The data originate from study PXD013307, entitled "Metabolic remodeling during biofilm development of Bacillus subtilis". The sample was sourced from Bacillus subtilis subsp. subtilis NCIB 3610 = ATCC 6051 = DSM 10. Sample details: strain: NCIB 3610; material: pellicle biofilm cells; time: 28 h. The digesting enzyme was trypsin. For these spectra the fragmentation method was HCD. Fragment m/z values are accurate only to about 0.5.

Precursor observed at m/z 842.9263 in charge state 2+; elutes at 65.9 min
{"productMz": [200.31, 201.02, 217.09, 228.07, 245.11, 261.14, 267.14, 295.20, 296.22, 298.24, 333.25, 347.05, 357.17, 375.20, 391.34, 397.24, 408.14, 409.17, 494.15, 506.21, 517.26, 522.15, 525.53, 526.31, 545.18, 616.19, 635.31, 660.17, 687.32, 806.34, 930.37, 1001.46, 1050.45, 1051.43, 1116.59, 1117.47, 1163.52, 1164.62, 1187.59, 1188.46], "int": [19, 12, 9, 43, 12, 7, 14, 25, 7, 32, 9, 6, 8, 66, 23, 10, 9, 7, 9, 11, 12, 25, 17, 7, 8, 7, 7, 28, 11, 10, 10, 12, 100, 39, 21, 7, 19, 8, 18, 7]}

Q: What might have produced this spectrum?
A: NIFFIPFGQDDPFK
ID confidence: 0.99
Runners-up: none

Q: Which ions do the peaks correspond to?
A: b2 = 228.07; a3 = 347.05; b3-H2O = 357.17; b3 = 375.20; y3 = 391.34; a4 = 494.15; y4 = 506.21; b4 = 522.15; b5 = 635.31; y7 = 806.34; y9 = 1050.45; y9 isotope = 1051.43; y10 = 1163.52; y10 isotope = 1164.62

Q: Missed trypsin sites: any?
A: No.

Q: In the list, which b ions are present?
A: b2, b3, b4 and b5.